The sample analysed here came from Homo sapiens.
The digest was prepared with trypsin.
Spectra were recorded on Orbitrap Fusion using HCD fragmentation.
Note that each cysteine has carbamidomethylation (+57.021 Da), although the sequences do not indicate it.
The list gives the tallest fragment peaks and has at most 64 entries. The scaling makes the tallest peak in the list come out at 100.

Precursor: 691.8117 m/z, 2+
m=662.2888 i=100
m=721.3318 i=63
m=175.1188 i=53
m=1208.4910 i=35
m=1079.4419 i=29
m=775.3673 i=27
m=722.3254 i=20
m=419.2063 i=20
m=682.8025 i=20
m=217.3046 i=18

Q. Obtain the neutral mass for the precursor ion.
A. 1381.609 Da; that is (m/z − 1.00728) times 2.

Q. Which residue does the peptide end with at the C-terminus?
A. It is arginine (R).

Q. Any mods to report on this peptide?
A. No, there is none to report.

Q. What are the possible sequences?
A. FRDQDLASCDR (confidence 99%)

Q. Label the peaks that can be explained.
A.
* 175.1188 = y_1
* 419.2063 = b_3
* 662.2888 = b_5
* 682.8025 = parent-H2O(2+)
* 721.3318 = y_6
* 775.3673 = b_6
* 1079.4419 = y_9
* 1208.4910 = b_10

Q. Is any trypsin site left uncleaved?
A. Yes, 1; the enzyme did not cut after R2.